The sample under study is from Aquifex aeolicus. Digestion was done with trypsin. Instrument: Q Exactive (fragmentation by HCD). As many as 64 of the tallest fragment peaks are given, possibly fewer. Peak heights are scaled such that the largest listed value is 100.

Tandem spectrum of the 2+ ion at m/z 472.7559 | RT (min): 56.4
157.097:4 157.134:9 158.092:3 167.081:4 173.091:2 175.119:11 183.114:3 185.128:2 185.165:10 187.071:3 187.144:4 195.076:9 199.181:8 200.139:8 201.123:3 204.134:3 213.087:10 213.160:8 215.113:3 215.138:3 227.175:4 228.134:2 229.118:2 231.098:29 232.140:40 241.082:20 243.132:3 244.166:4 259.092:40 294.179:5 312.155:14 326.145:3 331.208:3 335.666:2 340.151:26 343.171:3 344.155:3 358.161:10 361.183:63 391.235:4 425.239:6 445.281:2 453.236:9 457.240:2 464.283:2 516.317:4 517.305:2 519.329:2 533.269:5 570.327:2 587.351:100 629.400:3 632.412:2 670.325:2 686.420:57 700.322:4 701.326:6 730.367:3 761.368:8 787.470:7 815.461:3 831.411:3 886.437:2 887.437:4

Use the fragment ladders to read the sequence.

Neutral mass 943.497 Da (precursor m/z 472.7559, 2+).

Reading from the C-terminal end, the y series starts at water plus a proton (19.018):
y1 175.119: +156.101 = R
y2 232.140: +57.021 = G
y3 361.183: +129.043 = E
y5 587.351: +226.168 = maybe L/I + L/I
y6 686.420: +99.069 = V
y7 815.461: +129.041 = E
From the final y ion to the whole peptide (MH+): 129.04 = E

b ladder as read from the N-terminus, with a proton (1.007) as the base:
b2 259.092: +258.085 = maybe E + E
b3 358.161: +99.069 = V

From these steps alone: EEV<gap 226.168>EGR.

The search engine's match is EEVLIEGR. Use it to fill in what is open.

226.168: LI, 226.168 by calculation
Calculated mass 943.497 Da; observed 943.497 Da.

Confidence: very high, 99%
Peak assignments: 175.119 = y1 | 232.140 = y2 | 361.183 = y3 | 587.351 = y5 | 294.179 = y5++ | 686.420 = y6 | 815.461 = y7 | 259.092 = b2 | 358.161 = b3 | 158.092 = y1-NH3 | 215.113 = y2-NH3 | 343.171 = y3-H2O | 344.155 = y3-NH3 | 457.240 = y4-NH3 | 570.327 = y5-NH3 | 241.082 = b2-H2O | 340.151 = b3-H2O | 453.236 = b4-H2O | 231.098 = a2 | 185.165 = internal-VL-CO | 187.071 = internal-EG | 199.181 = internal-LI-CO | 201.123 = internal-EV-CO | 213.160 = internal-VL | 215.138 = internal-IE-CO | 227.175 = internal-LI | 229.118 = internal-EV | 243.132 = internal-IE